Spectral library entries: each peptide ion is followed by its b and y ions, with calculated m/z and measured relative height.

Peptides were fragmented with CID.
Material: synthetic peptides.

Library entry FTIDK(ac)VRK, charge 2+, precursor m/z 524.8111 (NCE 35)
[
249.123 31 (b2)
286.698 9 (y4²⁺)
303.214 16 (y2)
344.211 17 (y5²⁺)
362.207 2 (b3)
373.708 2 (b6²⁺)
400.753 100 (y6²⁺)
402.282 22 (y3)
451.277 35 (y7²⁺)
451.758 36 (b7²⁺)
477.234 25 (b4)
572.388 58 (y4)
647.340 4 (b5)
687.415 69 (y5)
746.408 2 (b6)
800.499 65 (y6)
901.547 7 (y7)
902.509 28 (b7)
]

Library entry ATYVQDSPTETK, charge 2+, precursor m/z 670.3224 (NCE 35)
[
248.160 10 (y2)
336.155 14 (b3)
377.203 4 (y3)
389.185 2 (y7²⁺)
435.224 33 (b4)
453.214 4 (y8²⁺)
478.251 1 (y4)
502.748 1 (y9²⁺)
563.282 18 (b5)
575.304 37 (y5)
584.280 67 (y10²⁺)
634.804 4 (y11²⁺)
662.336 40 (y6)
678.309 5 (b6)
765.341 12 (b7)
777.362 62 (y7)
905.421 100 (y8)
963.442 4 (b9)
1004.490 34 (y9)
1092.484 20 (b10)
1167.553 9 (y10)
1193.532 6 (b11)
]

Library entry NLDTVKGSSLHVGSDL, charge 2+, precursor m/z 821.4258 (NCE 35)
[
343.161 3 (b3)
391.182 2 (y4)
444.209 7 (b4)
490.251 13 (y5)
508.275 6 (b10²⁺)
543.277 10 (b5)
550.291 2 (y11²⁺)
576.804 47 (b11²⁺)
626.338 26 (b12²⁺)
627.310 28 (y6)
650.349 12 (y13²⁺)
654.849 9 (b13²⁺)
671.372 2 (b6)
698.365 15 (b14²⁺)
707.862 23 (y14²⁺)
728.394 5 (b7)
740.394 6 (y7)
755.878 100 (b15²⁺)
764.404 16 (y15²⁺)
827.426 4 (y8)
902.458 3 (b9)
914.458 7 (y9)
971.479 56 (y10)
1015.542 18 (b10)
1099.574 40 (y11)
1152.601 32 (b11)
1198.643 10 (y12)
1251.669 8 (b12)
1299.690 8 (y13)
1414.717 9 (y14)
]

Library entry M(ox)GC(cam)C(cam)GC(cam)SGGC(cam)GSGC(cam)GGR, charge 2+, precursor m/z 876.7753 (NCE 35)
[
289.162 9 (y3)
365.095 7 (b3)
449.193 10 (y4)
506.214 37 (y5)
525.125 4 (b4)
582.147 16 (b5)
593.246 15 (y6)
614.716 11 (y13²⁺)
650.267 40 (y7)
694.732 3 (y14²⁺)
742.178 12 (b6)
774.747 13 (y15²⁺)
803.258 7 (y16²⁺)
810.298 13 (y8)
829.210 24 (b7)
867.320 100 (y9)
886.231 4 (b8)
924.341 48 (y10)
943.253 6 (b9)
1011.373 42 (y11)
1103.283 15 (b10)
1160.305 9 (b11)
1171.404 15 (y12)
1228.425 24 (y13)
1247.337 3 (b12)
1388.456 10 (y14)
1464.389 16 (b14)
1521.410 1 (b15)
1578.432 5 (b16)
1605.508 6 (y16)
]

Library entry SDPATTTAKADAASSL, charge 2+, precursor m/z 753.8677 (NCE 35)
[
219.134 2 (y2)
306.166 8 (y3)
371.156 4 (b4)
377.203 5 (y4)
417.222 1 (y9²⁺)
437.219 2 (b9²⁺)
448.240 4 (y5)
472.204 9 (b5)
472.738 1 (b10²⁺)
518.269 2 (y11²⁺)
530.251 2 (b11²⁺)
563.267 4 (y6)
565.770 4 (b12²⁺)
573.251 6 (b6)
601.288 11 (b13²⁺)
604.312 3 (y13²⁺)
634.304 17 (y7)
644.804 44 (b14²⁺)
652.838 100 (y14²⁺)
674.299 16 (b7)
688.320 66 (b15²⁺)
710.352 6 (y15²⁺)
745.336 23 (b8)
762.399 13 (y8)
833.436 17 (y9)
873.431 5 (b9)
934.484 21 (y10)
944.468 8 (b10)
1035.532 16 (y11)
1059.495 14 (b11)
1130.532 17 (b12)
1136.579 9 (y12)
1201.570 36 (b13)
1288.602 13 (b14)
1304.669 1 (y14)
]

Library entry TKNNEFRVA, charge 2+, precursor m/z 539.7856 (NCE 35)
[
229.622 1 (b4²⁺)
230.150 14 (b2)
344.193 5 (b3)
345.224 7 (y3)
445.728 14 (b7²⁺)
458.236 2 (b4)
489.262 17 (y8²⁺)
492.293 29 (y4)
495.262 37 (b8²⁺)
587.278 6 (b5)
621.336 10 (y5)
734.347 2 (b6)
735.378 25 (y6)
849.421 100 (y7)
890.448 2 (b7)
]

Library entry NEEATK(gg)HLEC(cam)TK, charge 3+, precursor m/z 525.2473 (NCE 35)
[
244.093 17 (b2)
373.135 15 (b3)
394.183 11 (b6²⁺)
408.191 5 (y3)
444.173 6 (b4)
462.712 6 (b7²⁺)
515.261 14 (y7²⁺)
519.254 22 (b8²⁺)
537.234 7 (y4)
545.220 1 (b5)
565.785 22 (y8²⁺)
583.775 3 (b9²⁺)
601.303 69 (y9²⁺)
650.318 12 (y5)
663.791 2 (b10²⁺)
665.825 100 (y10²⁺)
714.315 16 (b11²⁺)
730.346 34 (y11²⁺)
787.377 5 (y6)
]

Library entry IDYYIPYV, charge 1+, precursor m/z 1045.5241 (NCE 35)
[
378.202 20 (y3)
392.182 4 (b3)
491.286 3 (y4)
555.245 51 (b4)
654.350 1 (y5)
668.329 100 (b5)
765.382 2 (b6)
928.445 11 (b7)
]

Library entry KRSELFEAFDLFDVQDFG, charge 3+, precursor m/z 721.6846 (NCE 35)
[
223.108 2 (y2)
338.135 1 (y3)
445.740 2 (b7²⁺)
466.193 2 (y4)
481.259 2 (b8²⁺)
554.793 7 (b9²⁺)
612.306 3 (b10²⁺)
614.362 2 (b5)
668.848 7 (b11²⁺)
680.289 2 (y6)
742.383 11 (b12²⁺)
799.896 10 (b13²⁺)
827.357 2 (y7)
849.430 21 (b14²⁺)
913.460 25 (b15²⁺)
940.441 1 (y8)
961.510 2 (b8)
970.973 100 (b16²⁺)
1044.507 2 (b17²⁺)
1055.468 2 (y9)
]

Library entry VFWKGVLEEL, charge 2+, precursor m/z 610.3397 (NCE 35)
[
247.144 36 (b2)
261.145 14 (y2)
390.187 21 (y3)
433.223 11 (b3)
480.271 4 (b8²⁺)
487.271 4 (y8²⁺)
503.271 32 (y4)
544.792 96 (b9²⁺)
561.318 32 (b4)
602.340 7 (y5)
659.361 21 (y6)
717.408 50 (b6)
787.456 18 (y7)
830.492 61 (b7)
959.535 61 (b8)
973.535 100 (y8)
1088.578 29 (b9)
1120.604 4 (y9)
]

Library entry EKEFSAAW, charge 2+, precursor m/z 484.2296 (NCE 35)
[
205.097 100 (y1)
258.145 5 (b2)
276.134 39 (y2)
347.171 12 (y3)
382.185 2 (b7²⁺)
434.203 27 (y4)
534.256 5 (b4)
581.272 7 (y5)
692.325 5 (b6)
710.314 12 (y6)
763.362 49 (b7)
]